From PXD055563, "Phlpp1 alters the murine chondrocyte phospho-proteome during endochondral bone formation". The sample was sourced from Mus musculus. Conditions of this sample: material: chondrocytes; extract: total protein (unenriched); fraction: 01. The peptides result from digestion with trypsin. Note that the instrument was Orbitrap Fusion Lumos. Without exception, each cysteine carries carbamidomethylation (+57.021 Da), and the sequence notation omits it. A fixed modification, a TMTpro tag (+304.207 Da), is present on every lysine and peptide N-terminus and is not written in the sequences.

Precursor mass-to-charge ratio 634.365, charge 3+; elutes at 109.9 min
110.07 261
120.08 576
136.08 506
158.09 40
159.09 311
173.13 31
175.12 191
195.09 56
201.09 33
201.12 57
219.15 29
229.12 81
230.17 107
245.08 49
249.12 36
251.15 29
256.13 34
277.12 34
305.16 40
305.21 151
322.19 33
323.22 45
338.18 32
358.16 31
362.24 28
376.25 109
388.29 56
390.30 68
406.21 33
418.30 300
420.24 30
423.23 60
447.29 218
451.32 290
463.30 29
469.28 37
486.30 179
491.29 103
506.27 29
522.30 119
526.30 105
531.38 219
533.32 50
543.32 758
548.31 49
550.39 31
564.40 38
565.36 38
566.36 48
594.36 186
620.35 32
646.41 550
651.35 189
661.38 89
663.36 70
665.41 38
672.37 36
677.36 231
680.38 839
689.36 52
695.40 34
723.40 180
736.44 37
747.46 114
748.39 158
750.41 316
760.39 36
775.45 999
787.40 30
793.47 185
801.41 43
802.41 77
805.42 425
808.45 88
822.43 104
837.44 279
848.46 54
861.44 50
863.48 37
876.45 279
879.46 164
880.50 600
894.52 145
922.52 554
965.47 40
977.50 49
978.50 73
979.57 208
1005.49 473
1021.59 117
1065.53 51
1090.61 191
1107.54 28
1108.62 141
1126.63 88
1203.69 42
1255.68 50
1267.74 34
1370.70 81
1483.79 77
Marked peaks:
- 175.12: y1
- 486.30: y4
- 543.32: y5
- 680.38: y6
- 793.47: y7
- 880.50: y8
- 979.57: y9
- 1126.63: y10
- 1255.68: y11
- 1370.70: y12
- 1483.79: y13
- 418.30: b1
- 531.38: b2
- 646.41: b3
- 775.45: b4
- 922.52: b5
- 1021.59: b6
- 1108.62: b7
- 158.09: y1-NH3
- 469.28: y4-NH3
- 526.30: y5-NH3
- 663.36: y6-NH3
- 863.48: y8-NH3
- 1090.61: b7-H2O
- 1203.69: b8-H2O
- 390.30: a1
- 747.46: a4
- 894.52: a5
- 173.13: int. SL-CO
- 195.09: int. HG
- 201.12: int. SL
- 229.12: int. LD
- 245.08: int. DE
- 249.12: int. EF-CO
- 251.15: int. LH
- 256.13: int. GPT
- 277.12: int. EF
- 338.18: int. SLH
- 358.16: int. LDE
- 110.07: immonium H
- 120.08: immonium F
- 305.21: intact tag
ID: LLDEFVSLHGPTLR, probability 0.99
Modifications: only the fixed ones; Molecular formula: C81[13C]7H142N20[15N]2O24; Bonds covered: 11 of 13; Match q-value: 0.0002; Protein: Tubulin--tyrosine ligase-like protein 12 (Ttll12, Q3UDE2); Protein positions: 22-35; Organism: Mus musculus; Neutral mass: 1900.073 Da; Order not shown by the fragments: P11-L13